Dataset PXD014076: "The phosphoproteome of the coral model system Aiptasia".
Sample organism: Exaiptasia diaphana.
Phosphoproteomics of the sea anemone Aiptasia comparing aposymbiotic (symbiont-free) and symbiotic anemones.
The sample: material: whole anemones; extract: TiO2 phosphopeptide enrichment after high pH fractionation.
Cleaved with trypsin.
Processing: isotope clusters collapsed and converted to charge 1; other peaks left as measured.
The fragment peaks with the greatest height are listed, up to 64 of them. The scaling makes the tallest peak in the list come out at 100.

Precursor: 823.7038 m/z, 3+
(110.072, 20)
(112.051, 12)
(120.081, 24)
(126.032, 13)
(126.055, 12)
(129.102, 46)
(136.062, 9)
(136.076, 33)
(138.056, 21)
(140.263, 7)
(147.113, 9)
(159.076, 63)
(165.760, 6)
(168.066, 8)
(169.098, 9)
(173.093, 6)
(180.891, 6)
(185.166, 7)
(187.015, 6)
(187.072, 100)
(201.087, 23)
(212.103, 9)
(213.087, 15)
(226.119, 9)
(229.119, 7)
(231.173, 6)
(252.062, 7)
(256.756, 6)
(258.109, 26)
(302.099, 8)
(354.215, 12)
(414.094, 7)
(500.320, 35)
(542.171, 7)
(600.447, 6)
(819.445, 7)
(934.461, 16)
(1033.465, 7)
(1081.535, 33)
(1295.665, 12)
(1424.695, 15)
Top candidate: DAAEEEDGEVETIFDTMSPQKK
Reliability: probable
Other candidates: n/a
Monoisotopic mass: 2468.0901 Da | Peptide ends: one end was not made by the enzyme
Fragment annotation:
imm(F): 120.081
y1-H2O: 129.102
y1: 147.113
a2: 159.076
int. AE-CO: 173.093
b2: 187.072
int. AE: 201.087
int. PQ: 226.119
int. EV: 229.119
b3: 258.109
int. EDG: 302.099
int. PQK: 354.215
y4: 500.320
y7: 819.445
y8: 934.461
y18-NH3^2: 1033.465
y9: 1081.535
y11: 1295.665
y12: 1424.695